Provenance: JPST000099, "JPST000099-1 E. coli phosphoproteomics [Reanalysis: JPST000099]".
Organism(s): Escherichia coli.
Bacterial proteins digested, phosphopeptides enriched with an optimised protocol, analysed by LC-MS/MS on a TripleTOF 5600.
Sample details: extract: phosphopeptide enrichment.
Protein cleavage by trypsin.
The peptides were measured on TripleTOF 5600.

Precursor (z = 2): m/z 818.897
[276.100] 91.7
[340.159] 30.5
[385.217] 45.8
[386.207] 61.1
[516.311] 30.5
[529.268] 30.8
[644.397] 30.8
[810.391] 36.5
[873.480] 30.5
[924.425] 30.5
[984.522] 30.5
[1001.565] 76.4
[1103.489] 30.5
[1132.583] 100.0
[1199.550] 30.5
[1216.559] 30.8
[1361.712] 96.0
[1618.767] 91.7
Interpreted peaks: 516.311 = y4, 873.480 = y7, 1132.583 = y9, 276.100 = b2, 385.217 = y3-H2O, 386.207 = y3-NH3, 984.522 = y8-NH3, 1216.559 = b10-H2O, 810.391 = parent-NH3++
Hits:
1) M(ox)QTQMQTQQIQQK (good, 90%)
Chemical formula: C65H113N21O24S2 | Monoisotopic mass: 1635.7709 Da | Explained intensity: 51% | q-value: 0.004 | From protein: Uncharacterized protein YhhA (yhhA, P0ADX7) | Protein positions: 39-51 | Taxon: Escherichia coli | Measured neutral mass: 1635.779 Da | Order not shown by the fragments: M1-Q2, T3-Q4, M5-Q6, T7-Q9, I10-K13